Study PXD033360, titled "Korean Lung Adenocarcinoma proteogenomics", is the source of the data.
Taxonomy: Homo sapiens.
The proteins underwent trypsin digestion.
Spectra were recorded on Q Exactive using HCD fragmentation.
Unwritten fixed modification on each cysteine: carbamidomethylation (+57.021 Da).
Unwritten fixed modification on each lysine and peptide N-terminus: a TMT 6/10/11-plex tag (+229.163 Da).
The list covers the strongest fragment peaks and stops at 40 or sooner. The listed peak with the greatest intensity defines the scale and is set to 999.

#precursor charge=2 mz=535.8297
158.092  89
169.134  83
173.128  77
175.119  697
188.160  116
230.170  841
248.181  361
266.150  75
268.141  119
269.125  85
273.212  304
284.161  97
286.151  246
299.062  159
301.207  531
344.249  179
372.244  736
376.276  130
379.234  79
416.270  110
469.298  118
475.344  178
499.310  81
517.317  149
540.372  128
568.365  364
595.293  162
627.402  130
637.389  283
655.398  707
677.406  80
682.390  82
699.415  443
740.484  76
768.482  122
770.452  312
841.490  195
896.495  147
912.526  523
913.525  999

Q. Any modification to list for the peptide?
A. No, there is none to report.

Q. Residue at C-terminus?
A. Arginine, symbol R.

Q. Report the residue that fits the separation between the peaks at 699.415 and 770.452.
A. The spacing comes out at 71.037. That corresponds to alanine (A), residue mass 71.037.

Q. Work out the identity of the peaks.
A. 175.12 -> y1+ | 699.42 -> y6+ | 770.45 -> y7+ | 301.21 -> b1+ | 372.24 -> b2+ | 469.30 -> b3+ | 568.37 -> b4+ | 655.40 -> b5+ | 768.48 -> b6+ | 158.09 -> y1-NH3+ | 286.15 -> y2-NH3+ | 682.39 -> y6-NH3+ | 637.39 -> b5-H2O+ | 273.21 -> a1+ | 344.25 -> a2+ | 540.37 -> a4+ | 627.40 -> a5+ | 740.48 -> a6+ | 266.15 -> int PVS-H2O | 284.16 -> int PVS | 230.17 -> intact tag

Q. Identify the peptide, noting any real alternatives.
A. AAPVSIQR
Certainty: near certain, 99%

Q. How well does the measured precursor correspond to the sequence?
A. The calculated value is m/z 535.8296, and the resulting error is +0.2 ppm.

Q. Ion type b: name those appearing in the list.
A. b1, b2, b3, b4, b5 and b6.

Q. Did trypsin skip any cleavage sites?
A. Missed sites: 0.